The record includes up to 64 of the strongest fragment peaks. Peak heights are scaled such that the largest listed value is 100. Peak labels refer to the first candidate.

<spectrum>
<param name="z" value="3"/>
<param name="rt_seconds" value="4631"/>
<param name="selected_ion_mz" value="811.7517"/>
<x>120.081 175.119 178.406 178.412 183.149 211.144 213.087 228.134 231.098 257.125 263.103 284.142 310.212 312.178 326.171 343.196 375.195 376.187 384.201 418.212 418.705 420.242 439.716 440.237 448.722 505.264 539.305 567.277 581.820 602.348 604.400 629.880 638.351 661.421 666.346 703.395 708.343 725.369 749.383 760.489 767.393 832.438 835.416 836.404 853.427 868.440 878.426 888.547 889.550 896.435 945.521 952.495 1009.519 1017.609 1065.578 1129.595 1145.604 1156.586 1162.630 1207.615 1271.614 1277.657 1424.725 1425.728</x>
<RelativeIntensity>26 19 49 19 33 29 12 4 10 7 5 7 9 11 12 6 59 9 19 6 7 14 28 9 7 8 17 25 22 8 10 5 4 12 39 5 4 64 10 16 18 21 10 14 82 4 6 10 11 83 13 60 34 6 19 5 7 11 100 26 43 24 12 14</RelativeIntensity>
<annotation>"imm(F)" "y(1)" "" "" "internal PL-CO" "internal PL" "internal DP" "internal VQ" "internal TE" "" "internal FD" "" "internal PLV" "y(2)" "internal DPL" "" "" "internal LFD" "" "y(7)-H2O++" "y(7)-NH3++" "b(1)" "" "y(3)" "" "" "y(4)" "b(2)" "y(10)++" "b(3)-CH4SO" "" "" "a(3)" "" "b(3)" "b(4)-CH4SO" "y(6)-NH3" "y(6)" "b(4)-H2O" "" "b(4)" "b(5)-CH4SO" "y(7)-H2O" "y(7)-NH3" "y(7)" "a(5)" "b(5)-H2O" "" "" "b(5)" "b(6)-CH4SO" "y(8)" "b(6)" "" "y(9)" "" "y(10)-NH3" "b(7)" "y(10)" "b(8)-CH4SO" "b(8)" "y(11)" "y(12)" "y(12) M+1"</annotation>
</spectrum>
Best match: [TMTpro]-DM[Oxidation]VTELFDPLVQGEVQHR (99%)
Elemental formula: C100[13C]7H170N26[15N]2O34S
Calculated monoisotopic mass: 2432.2331 Da
Matched intensity: 78%
Bond coverage: 16 of 17

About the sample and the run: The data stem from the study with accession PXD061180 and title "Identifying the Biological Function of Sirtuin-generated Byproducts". Source organism: Homo sapiens. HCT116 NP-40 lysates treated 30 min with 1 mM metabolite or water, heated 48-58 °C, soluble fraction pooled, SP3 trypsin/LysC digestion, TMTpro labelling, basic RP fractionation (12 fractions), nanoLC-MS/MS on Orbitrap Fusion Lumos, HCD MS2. Recorded for this sample: strain: HCT116; material: cell lysate; extract: soluble fraction after 48-58 °C heat gradient; multiplexed treatments: water control, O-acetyl-ADP-ribose, ADP-ribose, nicotinamide, NAD, AMP (1 mM each). Peptides were generated by digestion with trypsin. Acquired on Orbitrap Fusion Lumos with HCD.